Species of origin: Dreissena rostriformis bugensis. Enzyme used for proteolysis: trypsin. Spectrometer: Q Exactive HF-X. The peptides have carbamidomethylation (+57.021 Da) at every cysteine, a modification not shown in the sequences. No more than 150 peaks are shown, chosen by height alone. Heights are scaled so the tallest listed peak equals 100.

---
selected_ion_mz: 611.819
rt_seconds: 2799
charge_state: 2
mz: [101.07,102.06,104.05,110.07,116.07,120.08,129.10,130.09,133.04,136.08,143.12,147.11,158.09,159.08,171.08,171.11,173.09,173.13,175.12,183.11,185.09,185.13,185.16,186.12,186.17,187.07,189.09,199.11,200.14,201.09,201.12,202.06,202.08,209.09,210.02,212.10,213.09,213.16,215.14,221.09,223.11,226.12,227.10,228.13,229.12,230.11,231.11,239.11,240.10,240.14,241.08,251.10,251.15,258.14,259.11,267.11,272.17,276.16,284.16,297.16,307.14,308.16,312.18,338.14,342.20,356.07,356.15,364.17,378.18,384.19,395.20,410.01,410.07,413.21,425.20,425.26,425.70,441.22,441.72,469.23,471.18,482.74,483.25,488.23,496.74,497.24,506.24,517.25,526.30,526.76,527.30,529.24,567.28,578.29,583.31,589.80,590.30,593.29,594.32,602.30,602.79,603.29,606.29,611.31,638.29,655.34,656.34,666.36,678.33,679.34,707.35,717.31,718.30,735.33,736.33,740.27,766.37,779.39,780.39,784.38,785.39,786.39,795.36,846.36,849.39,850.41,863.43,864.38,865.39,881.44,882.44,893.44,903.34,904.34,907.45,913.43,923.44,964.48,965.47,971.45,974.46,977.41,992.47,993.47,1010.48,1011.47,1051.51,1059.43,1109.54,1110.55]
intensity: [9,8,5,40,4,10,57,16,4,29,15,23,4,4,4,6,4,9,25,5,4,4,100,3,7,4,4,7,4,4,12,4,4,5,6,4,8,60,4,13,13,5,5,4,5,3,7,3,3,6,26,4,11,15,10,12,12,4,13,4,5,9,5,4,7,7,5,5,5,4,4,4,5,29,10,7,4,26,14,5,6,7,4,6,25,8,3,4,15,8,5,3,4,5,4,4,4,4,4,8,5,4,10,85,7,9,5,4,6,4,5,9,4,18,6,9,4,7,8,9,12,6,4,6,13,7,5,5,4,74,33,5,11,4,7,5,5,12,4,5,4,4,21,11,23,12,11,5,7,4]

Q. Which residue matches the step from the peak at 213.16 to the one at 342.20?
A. Peak-to-peak difference 129.04; matches glutamate (E), residue mass 129.04.

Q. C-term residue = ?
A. K = lysine.

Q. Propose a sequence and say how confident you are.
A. IVEPEELHEK - confident, 99%

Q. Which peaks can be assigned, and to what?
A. 102.06 is Imm-E, 110.07 is Imm-H, 129.10 is y1-H2O, 130.09 is y1-NH3, 147.11 is y1, 185.16 is a2, 186.17 is a2 13C, 199.11 is int EP-CO, 201.12 is int VE-CO, 209.09 is int EP-H2O, 213.16 is b2, 227.10 is int EP, 229.12 is int VE, 239.11 is int HE-CO, 251.15 is int LH, 258.14 is y2-H2O, 267.11 is int HE, 276.16 is y2, 338.14 is int EPE-H2O, 342.20 is b3, 356.15 is int EPE, 395.20 is y3-H2O, 413.21 is y3, 441.22 is y7++, 441.72 is y7++ 13C, 469.23 is int PEEL, 496.74 is y8-H2O++, 497.24 is y8-H2O++ 13C, 526.30 is y4, 606.29 is int PEELH, 655.34 is y5, 656.34 is y5 13C, 735.33 is int PEELHE, 736.33 is int PEELHE 13C, 766.37 is y6-H2O, 784.38 is y6, 863.43 is y7-H2O, 881.44 is y7, 882.44 is y7 13C, 992.47 is y8-H2O, 993.47 is y8-H2O 13C, 1010.48 is y8, 1011.47 is y8 13C, 1109.54 is y9, 1110.55 is y9 13C

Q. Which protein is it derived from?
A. Methanethiol oxidase (DPMN_140321, A0A9D4GA85, Dreissena polymorpha), residues 120 to 129; number of other genes with the same peptide: 1.

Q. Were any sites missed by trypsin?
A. No, none.

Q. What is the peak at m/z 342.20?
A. m/z 342.20: b3, the first 3 residues (IVE), charge 1+.